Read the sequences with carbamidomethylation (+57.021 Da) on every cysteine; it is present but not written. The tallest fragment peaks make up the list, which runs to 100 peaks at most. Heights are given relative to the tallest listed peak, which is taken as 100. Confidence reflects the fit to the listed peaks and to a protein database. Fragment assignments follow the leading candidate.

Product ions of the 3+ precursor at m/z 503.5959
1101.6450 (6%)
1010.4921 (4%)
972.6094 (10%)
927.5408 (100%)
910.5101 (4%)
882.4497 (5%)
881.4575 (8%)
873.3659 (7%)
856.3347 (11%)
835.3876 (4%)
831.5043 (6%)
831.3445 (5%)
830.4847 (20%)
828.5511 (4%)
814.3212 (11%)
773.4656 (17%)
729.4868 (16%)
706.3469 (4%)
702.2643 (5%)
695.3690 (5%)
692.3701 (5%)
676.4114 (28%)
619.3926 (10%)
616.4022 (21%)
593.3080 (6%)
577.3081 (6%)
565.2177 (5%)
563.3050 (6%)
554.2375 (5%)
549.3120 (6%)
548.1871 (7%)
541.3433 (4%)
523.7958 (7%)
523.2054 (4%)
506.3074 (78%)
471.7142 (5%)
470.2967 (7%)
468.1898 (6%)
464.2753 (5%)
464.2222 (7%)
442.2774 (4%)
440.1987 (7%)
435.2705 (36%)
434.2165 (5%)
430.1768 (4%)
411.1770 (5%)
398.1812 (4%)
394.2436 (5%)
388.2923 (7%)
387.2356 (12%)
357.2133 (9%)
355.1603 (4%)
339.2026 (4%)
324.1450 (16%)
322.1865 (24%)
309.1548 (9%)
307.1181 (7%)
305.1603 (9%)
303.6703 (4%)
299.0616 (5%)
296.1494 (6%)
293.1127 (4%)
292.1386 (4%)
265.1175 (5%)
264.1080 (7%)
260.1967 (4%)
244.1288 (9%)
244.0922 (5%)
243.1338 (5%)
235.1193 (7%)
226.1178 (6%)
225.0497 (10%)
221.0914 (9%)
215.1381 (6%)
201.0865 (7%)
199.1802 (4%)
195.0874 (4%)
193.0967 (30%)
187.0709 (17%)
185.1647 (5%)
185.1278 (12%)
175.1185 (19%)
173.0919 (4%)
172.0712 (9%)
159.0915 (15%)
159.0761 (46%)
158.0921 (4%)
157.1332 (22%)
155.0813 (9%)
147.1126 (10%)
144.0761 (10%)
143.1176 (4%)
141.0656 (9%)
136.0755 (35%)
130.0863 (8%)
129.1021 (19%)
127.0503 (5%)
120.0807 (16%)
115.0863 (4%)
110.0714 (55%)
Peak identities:
mz,ion
175.1185,y1
322.1865,y2
435.2705,y3
506.3074,y4
619.3926,y5
676.4114,y6
773.4656,y7
387.2356,y7++
830.4847,y8
927.5408,y9
464.2753,y9++
172.0712,b2
158.0921,y1-NH3
305.1603,y2-NH3
910.5101,y9-NH3
565.2177,b5-NH3
873.3659,b9-NH3
144.0761,a2
155.0813,PG internal
157.1332,IA-CO internal
185.1278,IA internal
235.1193,HP internal
292.1386,HPG internal
296.1494,WH-CO internal
309.1548,PGPG internal
324.1450,WH internal
339.2026,PGIA internal
411.1770,SWH internal
110.0714,imm H
120.0807,imm F
159.0915,imm W
Hits:
#1 NGSWHPGPGIALFR [secure]
Modifications: none; Molecular formula: C70H101N21O17; Bond coverage: 10 of 13; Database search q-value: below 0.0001; Protein: 4-alpha-glucanotransferase (malQ, A0AAX1K2T7); Precursor neutral mass: 1507.766 Da

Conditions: Material from Streptococcus mutans serotype C was analysed. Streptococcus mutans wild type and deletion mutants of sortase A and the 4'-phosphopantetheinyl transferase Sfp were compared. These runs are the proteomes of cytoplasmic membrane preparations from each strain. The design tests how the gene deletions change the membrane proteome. Conditions of this sample: material: cytoplasmic membrane; medium: Terleckyj defined medium; genotype: wild type. Digestion protease: trypsin. Spectra from Q Exactive HF.